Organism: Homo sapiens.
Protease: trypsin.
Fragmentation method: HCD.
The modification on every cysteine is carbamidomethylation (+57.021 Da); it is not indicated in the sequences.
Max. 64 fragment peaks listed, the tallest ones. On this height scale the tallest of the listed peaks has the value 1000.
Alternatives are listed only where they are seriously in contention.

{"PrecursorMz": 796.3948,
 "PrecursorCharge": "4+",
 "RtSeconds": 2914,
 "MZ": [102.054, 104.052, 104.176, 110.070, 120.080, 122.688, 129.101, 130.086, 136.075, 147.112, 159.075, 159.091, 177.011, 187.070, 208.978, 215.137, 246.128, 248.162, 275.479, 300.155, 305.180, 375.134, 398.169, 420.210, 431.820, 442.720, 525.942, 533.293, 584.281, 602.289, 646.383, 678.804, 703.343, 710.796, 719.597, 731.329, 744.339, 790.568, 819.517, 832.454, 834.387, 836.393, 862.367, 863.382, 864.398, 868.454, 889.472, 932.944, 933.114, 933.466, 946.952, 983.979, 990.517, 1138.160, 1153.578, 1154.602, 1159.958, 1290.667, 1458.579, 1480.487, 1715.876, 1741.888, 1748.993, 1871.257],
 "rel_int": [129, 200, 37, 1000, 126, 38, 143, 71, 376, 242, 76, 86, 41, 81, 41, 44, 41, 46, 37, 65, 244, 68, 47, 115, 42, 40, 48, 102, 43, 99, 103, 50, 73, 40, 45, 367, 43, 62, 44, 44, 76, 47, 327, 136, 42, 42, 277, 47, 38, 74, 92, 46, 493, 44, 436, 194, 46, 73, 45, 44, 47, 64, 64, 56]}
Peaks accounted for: y1 at 147.11 | y2 at 248.16 | y3 at 305.18 | y4 at 420.21 | y5 at 533.29 | y6 at 646.38 | y7 at 832.45 | y8 at 889.47 | y9 at 990.52 | y10 at 1153.58 | y11 at 1290.67 | b6 at 602.29 | b7 at 731.33 | b8 at 862.37 | b17++ at 946.95 | y1-H2O at 129.10 | y1-NH3 at 130.09 | b6-H2O at 584.28 | int(GT) at 159.08 | int(EG) at 187.07 | imm E at 102.05 | imm M at 104.05 | imm H at 110.07 | imm F at 120.08 | imm Y at 136.08 | imm W at 159.09
Peptide candidates:
1. REGTGTEMPM(ox)IGDRVFVHYTGWLLDGTK: 0.98
Chemical formula: C140H216N38O43S2 | Matched intensity: 72% | Bonds covered: 14 of 27 | From protein: Peptidyl-prolyl cis-trans isomerase FKBP4 (FKBP4, Q02790) | Location: 39-66 | Organism: Homo sapiens | Order taken from the database: R1-T6, P9-V17